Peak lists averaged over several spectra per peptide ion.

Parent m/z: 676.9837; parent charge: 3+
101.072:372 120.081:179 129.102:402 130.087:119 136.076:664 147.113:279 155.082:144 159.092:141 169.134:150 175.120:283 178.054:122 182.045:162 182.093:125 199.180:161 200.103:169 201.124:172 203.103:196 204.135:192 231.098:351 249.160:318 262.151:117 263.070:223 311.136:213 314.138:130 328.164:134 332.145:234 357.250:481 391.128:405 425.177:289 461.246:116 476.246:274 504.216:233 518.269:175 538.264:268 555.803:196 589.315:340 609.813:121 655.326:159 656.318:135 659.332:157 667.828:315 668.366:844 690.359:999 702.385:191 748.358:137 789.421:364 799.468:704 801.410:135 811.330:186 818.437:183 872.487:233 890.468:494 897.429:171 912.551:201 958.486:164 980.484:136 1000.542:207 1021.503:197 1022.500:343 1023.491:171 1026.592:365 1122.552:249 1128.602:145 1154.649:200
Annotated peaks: y1 +K (147.113) | y2 +G (204.135) | y5 +SNA (476.246) | y8 +QTL (818.437) | y10 +GM[Oxidation] (1022.500) | y12++ +PV (609.813) | b2 +DM[Oxidation] (263.070) | b3 +Q (391.128) | b4 +L (504.216) | b7 +YSG (811.330) | y1-H2O (129.102) | y1-NH3 (130.087) | y8-NH3 (801.410) | y10-CH4SO (958.486) | imm. Q (101.072) | imm. Y (136.076) | y10 iso1 (1023.491)
Call: DM[Oxidation]QLYSGPVGM[Oxidation]QTLSNAGK
Posterior probability: 99%
PTMs: oxidation on M2 and oxidation on M11
Calculated monoisotopic mass: 2027.9292 Da
Matched intensity: 27%
Order not shown by the fragments: D1-M2, Y5-G7, P8-V9, G10-M11, Q12-L14, S15-A17

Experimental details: organism=Escherichia coli. Frag. method: HCD.